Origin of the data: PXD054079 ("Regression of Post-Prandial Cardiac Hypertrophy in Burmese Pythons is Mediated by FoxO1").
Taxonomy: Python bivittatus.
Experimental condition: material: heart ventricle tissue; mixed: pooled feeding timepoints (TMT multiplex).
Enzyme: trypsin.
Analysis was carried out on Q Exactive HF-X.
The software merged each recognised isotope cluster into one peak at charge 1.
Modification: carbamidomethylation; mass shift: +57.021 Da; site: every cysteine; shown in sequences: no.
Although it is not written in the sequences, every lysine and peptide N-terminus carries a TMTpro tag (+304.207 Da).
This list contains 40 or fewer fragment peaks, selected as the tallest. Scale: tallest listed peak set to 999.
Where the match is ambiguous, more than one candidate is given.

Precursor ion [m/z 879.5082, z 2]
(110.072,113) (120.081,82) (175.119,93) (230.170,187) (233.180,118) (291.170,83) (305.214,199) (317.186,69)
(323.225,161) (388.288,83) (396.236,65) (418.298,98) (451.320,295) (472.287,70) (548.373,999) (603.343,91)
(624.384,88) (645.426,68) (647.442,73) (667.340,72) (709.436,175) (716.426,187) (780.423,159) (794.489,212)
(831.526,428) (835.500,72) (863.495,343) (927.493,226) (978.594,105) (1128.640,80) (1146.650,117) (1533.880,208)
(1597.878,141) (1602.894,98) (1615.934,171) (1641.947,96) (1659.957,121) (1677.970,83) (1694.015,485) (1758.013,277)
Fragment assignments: 451.320 [y1], 548.373 [y2], 647.442 [y3], 831.526 [y5], 978.594 [y6], 667.340 [b3], 780.423 [b4], 927.493 [b5], 603.343 [b3-CH4SO], 716.426 [b4-CH4SO], 863.495 [b5-CH4SO], 1146.650 [b8-CH4SO], 1758.013 [p], 120.081 [imm F], 305.214 [intact tag]
Match: M(ox)QSLFPSVPK
ID confidence: high, 99%
Calculated mass: 1757.0043 Da
Matched intensity: 53%
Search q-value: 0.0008
Protein match: Transmembrane protein 242 (TMEM242, A0A9F2WLA7)
Protein's organism: Python bivittatus
Observed mass: 1757.002 Da
Stretches of unproven order: M1-S3, P6-S7